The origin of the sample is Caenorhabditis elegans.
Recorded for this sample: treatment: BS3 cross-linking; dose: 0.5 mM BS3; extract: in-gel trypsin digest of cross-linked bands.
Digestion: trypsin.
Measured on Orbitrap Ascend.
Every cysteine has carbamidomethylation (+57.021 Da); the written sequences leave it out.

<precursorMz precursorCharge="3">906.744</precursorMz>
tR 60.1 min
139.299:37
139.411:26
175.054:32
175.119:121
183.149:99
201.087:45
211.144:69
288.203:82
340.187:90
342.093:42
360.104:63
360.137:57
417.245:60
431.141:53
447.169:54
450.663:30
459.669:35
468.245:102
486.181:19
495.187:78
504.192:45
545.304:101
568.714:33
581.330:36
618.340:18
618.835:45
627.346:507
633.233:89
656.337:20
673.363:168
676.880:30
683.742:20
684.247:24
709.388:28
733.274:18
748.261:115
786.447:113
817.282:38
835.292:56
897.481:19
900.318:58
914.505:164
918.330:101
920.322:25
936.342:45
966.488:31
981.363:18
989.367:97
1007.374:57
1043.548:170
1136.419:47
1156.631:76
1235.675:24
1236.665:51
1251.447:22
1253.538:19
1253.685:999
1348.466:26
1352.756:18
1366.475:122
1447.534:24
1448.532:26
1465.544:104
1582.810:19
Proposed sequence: (+42.01)-MWSGEDSTAEDDVPLEQIQQEIR
P(correct): 0.60
Other possibilities: something unlisted - 0.40
Labelled peaks: y1 at 175.12, internal PL-CO at 183.15, internal AE at 201.09, internal PL at 211.14, y2 at 288.20, internal PLE at 340.19, internal EDD-H2O at 342.09, internal EDD at 360.10, b2 at 360.14, y3 at 417.25, internal AEDD at 431.14, b3 at 447.17, internal PLEQ at 468.25, b4-H2O at 486.18, b4 at 504.19, y4 at 545.30, internal PLEQI at 581.33, y10-H2O++ at 618.34, y10-NH3++ at 618.84, y10++ at 627.35, b5 at 633.23, y5-NH3 at 656.34, y5 at 673.36, y11++ at 676.88, internal PLEQIQ at 709.39, b6 at 748.26, y6 at 786.45, b7-H2O at 817.28, b7 at 835.29, y7-NH3 at 897.48, y7 at 914.51, b8-H2O at 918.33, b8 at 936.34, b9-H2O at 989.37, b9 at 1007.37, y8 at 1043.55, b10 at 1136.42, y9 at 1156.63, y10-H2O at 1235.68, y10-NH3 at 1236.67, b11 at 1251.45, y10 at 1253.69, b12-H2O at 1348.47, y11 at 1352.76, b12 at 1366.48, b13-H2O at 1447.53, b13-H2O isotope at 1448.53, b13 at 1465.54, y13 at 1582.81